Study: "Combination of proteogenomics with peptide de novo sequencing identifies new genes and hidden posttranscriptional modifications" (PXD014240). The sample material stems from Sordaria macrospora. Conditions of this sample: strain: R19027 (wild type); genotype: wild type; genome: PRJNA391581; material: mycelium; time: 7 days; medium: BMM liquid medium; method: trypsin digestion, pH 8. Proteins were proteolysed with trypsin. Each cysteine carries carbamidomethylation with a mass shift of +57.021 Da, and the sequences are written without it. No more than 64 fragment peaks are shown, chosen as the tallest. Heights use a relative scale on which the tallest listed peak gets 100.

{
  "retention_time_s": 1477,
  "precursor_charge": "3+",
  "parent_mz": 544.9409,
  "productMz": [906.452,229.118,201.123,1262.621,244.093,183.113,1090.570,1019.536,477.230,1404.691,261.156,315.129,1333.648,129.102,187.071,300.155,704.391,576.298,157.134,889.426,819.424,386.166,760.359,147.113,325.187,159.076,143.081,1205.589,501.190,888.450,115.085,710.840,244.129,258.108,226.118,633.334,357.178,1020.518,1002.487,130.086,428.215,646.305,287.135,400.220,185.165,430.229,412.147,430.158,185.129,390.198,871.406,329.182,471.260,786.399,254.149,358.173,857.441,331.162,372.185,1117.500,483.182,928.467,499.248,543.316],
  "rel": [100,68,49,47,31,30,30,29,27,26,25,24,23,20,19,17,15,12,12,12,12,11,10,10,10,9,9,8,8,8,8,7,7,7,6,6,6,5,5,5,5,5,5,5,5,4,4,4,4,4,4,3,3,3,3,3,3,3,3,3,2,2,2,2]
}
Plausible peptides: {"LN(+0.98)AAGDAISDKVSENK": "98%"}
Modified residues: deamidation on N2
Mass error: +0.4 ppm
Intensity explained: 82%
Neutral mass: 1631.801 Da
Peak annotations: {"906.452": "y8", "229.118": "b2", "201.123": "a2", "1262.621": "y12", "244.093": "EN internal", "1090.570": "y10", "1019.536": "y9", "477.230": "y4", "1404.691": "y14", "261.156": "y2", "315.129": "N(+0.98)AAG internal", "1333.648": "y13", "129.102": "y1-H2O", "187.071": "N(+0.98)A internal", "300.155": "b3", "704.391": "y6", "576.298": "y5", "157.134": "AI-CO internal", "889.426": "y8-NH3", "819.424": "y7", "760.359": "y15(2+)", "147.113": "y1", "159.076": "N(+0.98)A-CO internal", "143.081": "AA internal", "1205.589": "y11", "888.450": "y8-H2O", "244.129": "y2-NH3", "258.108": "N(+0.98)AA internal", "357.178": "GDAI internal", "130.086": "y1-NH3", "428.215": "b5", "400.220": "a5", "430.229": "SDKV internal", "185.129": "AI internal", "390.198": "y3", "331.162": "SDK internal", "372.185": "y3-H2O"}